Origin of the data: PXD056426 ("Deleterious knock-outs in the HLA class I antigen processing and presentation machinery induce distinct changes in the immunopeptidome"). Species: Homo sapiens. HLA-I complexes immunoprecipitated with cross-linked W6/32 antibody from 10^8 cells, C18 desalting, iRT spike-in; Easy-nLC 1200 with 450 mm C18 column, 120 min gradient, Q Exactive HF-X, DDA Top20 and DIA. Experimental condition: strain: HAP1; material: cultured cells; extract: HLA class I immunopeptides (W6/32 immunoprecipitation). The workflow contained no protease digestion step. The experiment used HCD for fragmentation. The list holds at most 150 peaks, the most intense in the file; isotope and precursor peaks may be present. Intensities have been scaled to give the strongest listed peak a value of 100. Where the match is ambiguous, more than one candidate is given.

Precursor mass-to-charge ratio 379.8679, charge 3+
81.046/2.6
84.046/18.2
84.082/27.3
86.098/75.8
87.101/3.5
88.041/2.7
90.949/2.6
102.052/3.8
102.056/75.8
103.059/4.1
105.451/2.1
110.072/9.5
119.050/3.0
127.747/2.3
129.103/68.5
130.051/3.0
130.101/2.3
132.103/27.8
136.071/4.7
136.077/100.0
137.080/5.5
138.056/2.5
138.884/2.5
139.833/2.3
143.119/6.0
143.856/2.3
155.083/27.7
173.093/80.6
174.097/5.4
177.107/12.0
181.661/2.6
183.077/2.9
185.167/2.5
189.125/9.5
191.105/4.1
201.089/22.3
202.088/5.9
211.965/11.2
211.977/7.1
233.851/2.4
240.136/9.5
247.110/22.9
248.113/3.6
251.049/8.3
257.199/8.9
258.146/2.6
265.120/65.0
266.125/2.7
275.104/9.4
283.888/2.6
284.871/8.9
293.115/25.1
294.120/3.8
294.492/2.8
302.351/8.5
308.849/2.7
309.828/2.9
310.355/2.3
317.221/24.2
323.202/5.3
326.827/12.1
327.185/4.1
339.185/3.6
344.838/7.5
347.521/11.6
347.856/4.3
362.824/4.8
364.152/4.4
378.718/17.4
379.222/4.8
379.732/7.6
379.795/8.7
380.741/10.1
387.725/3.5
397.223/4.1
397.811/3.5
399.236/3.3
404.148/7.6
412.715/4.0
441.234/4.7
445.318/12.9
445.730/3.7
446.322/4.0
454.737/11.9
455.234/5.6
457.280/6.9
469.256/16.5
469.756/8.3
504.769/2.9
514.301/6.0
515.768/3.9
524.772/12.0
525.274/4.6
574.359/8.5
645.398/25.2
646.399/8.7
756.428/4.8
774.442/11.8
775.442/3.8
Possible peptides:
1. AEYEAEKKGL (0.99)
PTMs: none; Precursor error: +9.2 ppm; Explained intensity: 64%; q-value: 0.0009; Protein: Transcriptional regulator ATRX (ATRX, P46100); Species: Homo sapiens
Peak labels: 84.046 immonium E-H2O, 84.082 immonium K-NH3, 86.098 immonium L/I, 87.101 immonium L/I M+1, 102.056 immonium E, 103.059 immonium E M+1, 132.103 y1, 136.077 immonium Y, 137.080 immonium Y M+1, 173.093 a2, 174.097 a2 M+1, 183.077 b2-H2O, 189.125 y2, 201.089 b2, 240.136 EK-H2O internal, 257.199 KK internal, 258.146 EK internal, 265.120 EY-CO internal, 266.125 EY-CO internal M+1, 275.104 EY-H2O internal, 293.115 EY internal, 294.120 EY internal M+1, 317.221 y3, 323.202 y6++, 364.152 b3, 387.725 y7++, 445.318 y4, 446.322 y4 M+1, 457.280 AEKK internal, 469.256 y8++, 469.756 y8++ M+1, 524.772 y9-H2O++, 525.274 y9-H2O++ M+1, 574.359 y5, 645.398 y6, 646.399 y6 M+1, 756.428 y7-H2O, 774.442 y7, 775.442 y7 M+1